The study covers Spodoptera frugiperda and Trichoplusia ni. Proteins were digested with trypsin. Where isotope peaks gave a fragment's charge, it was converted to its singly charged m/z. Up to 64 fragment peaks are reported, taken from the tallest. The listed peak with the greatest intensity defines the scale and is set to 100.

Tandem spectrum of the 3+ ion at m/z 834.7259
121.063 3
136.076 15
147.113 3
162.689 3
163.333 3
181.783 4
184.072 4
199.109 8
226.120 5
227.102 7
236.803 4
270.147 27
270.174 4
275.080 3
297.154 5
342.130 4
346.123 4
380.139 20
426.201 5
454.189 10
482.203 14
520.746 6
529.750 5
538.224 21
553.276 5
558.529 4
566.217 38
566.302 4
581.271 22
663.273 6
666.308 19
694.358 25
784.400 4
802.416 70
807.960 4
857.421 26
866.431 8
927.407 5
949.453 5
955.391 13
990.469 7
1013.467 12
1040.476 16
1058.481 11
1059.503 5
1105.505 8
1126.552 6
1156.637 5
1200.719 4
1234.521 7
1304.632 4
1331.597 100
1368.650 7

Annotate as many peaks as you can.
y1 +K = 147.11 | y7 = 802.42 | y9 +GM = 990.47 | y10 +N[Deamidated] = 1105.51 | y11 +E = 1234.52 | y12 +P = 1331.60 | y12++ = 666.31 | b5 = 482.20 | b6 +V = 581.27 | b7 +L = 694.36 | b8 +Y = 857.42 | b10 +NS = 1058.48 | b10++ = 529.75 | y7-H2O = 784.40 | b10-H2O = 1040.48 | b10-H2O++ = 520.75 | a6 = 553.28 | int(PE-CO) = 199.11 | int(PQ) = 226.12 | int(PE) = 227.10 | int(PQA) = 297.15 | int(PEN[Deamidated]) = 342.13 | int(PQAE) = 426.20 | imm(Y) = 136.08

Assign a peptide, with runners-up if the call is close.
GSHEAVLYNSIPEN[Deamidated]GMPQAEVMK
Est. probability: 0.98

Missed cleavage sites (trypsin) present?
Missed cleavages: none.

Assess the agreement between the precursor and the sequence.
The computed m/z is 834.7262; the error is therefore -0.3 ppm.